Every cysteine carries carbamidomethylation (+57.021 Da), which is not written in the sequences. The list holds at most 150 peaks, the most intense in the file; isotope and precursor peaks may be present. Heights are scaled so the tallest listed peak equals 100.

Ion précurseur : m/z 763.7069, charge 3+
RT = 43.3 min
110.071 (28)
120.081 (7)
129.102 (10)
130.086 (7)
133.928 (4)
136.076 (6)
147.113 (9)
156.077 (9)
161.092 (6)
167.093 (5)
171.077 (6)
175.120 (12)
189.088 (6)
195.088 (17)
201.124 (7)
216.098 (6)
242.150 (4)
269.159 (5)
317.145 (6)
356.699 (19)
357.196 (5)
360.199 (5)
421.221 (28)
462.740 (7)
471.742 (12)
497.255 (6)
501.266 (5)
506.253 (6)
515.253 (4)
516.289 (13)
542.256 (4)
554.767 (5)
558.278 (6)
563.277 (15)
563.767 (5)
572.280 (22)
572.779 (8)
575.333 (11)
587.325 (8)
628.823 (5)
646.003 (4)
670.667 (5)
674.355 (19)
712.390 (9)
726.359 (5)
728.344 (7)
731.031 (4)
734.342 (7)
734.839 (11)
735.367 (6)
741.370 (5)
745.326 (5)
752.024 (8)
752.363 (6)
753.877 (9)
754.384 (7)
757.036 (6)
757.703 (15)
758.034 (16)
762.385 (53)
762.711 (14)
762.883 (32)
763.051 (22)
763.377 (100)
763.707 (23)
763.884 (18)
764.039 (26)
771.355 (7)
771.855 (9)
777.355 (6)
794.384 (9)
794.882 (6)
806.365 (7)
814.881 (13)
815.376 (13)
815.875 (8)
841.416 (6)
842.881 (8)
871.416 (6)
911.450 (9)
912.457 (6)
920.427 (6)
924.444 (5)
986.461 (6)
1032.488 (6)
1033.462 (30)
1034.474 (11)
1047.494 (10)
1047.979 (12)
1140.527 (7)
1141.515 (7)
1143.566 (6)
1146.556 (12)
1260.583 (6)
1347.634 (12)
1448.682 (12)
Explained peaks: 175.120 y1; 360.199 y3; 516.289 y5; 587.325 y6; 674.355 y7; 1033.462 y10; 1146.556 y11; 1260.583 y12; 1347.634 y13; 1448.682 y14; 575.333 b5; 712.390 b6; 356.699 b6(2+); 841.416 b7; 421.221 b7(2+); 471.742 b8(2+); 515.253 b9(2+); 1143.566 b10; 572.280 b10(2+); 628.823 b11(2+); 734.839 b13(2+); 462.740 b8-18(2+); 506.253 b9-18(2+); 563.277 b10-18(2+); 563.767 b10-17(2+); 842.881 b15-18(2+); 757.703 parent-18(3+); 763.707 parent(3+); 161.092 internal-TS-28; 171.077 internal-TS-18; 189.088 internal-TS; 216.098 internal-SAG; 110.071 imm(H); 120.081 imm(F); 572.779 b10(2+)+i; 758.034 parent-18(3+)+i; 764.039 parent(3+)+i; 1034.474 y10+i
Top hit: RLTGFHETSNIN(-nh3)DFSAGVANR [75%]
Precursor neutral mass: 2288.099 Da

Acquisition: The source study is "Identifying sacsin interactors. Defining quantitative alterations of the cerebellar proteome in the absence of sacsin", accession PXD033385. Species in the dataset: Homo sapiens and Mus musculus. Experimental condition: strain: C57BL/6; material: cerebellum; genotype: Sacs knockout; extract: whole tissue lysate (8 M urea); method: Orbitrap Exploris 480. Digestion enzyme: trypsin. Dissociation method: HCD.